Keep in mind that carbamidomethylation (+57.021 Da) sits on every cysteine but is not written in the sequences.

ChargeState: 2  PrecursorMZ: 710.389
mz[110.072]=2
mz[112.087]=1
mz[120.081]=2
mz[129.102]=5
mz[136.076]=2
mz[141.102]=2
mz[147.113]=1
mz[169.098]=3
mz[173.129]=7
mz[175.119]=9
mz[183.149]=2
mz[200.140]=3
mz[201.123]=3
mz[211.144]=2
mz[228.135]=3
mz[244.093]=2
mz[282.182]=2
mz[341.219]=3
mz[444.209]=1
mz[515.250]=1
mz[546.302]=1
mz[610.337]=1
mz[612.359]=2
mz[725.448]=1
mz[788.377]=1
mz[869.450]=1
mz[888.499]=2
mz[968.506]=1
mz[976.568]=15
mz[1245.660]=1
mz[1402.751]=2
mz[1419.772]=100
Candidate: SIQDAYINAIRR [highly likely]
Calculated monoisotopic mass: 1418.7630 Da
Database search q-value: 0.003
Stretches of unproven order: S1-I2, Y6-R11
Peak assignments: 112.087 [Imm-R-NH3], 136.076 [Imm-Y], 173.129 [a2], 175.119 [y1], 201.123 [b2], 444.209 [b4], 515.250 [b5], 546.302 [y9 2+], 610.337 [y10 2+], 612.359 [y5-NH3], 725.448 [y6-NH3], 888.499 [y7-NH3], 976.568 [y8], 1245.660 [b11], 1419.772 [parent]

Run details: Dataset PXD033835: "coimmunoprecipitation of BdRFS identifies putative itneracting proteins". Sample: Brachypodium distachyon. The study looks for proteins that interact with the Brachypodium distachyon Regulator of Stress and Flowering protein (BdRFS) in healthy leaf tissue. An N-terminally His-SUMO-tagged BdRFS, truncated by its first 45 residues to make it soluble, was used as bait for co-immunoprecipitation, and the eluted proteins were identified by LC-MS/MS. Recorded for this sample: material: leaf; health: healthy; extract: co-immunoprecipitation eluate, in-gel trypsin digest. Proteins were digested with trypsin. The instrument was Q Exactive HF. Note that fragments of known charge are reported as if singly charged.